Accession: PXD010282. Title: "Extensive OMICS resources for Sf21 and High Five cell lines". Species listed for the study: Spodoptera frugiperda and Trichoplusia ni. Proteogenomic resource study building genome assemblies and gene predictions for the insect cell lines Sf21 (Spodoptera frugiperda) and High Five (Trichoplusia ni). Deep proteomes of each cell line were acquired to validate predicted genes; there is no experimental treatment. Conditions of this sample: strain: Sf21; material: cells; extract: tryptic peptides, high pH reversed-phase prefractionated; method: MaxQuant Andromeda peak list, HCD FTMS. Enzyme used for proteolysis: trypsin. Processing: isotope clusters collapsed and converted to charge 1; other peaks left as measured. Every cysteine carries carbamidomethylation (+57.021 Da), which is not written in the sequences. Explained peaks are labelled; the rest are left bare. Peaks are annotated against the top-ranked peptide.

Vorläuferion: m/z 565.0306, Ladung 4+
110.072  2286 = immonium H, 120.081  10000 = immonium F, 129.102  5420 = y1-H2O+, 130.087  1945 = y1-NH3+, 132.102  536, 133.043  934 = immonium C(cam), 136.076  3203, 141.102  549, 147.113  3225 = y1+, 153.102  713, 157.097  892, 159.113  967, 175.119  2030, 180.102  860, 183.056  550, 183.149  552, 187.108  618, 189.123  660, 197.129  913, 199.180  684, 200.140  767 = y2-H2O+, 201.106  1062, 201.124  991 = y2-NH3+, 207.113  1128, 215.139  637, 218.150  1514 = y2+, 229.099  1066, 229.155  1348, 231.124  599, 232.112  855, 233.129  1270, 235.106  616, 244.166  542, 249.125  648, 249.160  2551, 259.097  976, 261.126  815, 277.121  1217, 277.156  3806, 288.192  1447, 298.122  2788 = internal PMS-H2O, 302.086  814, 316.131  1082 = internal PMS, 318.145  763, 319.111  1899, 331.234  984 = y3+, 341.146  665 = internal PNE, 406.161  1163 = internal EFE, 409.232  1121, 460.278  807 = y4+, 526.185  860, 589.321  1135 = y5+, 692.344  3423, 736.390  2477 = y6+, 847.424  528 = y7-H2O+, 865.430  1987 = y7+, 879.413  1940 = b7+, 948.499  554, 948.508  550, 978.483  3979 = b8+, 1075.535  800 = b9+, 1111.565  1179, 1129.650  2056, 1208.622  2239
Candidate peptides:
  KHPNEICVPMSVEFEELAK	tentative, 50%
  KHPNEICVPMSVEFEEIAK	tentative, 50%
I/L variants: identical fragment masses.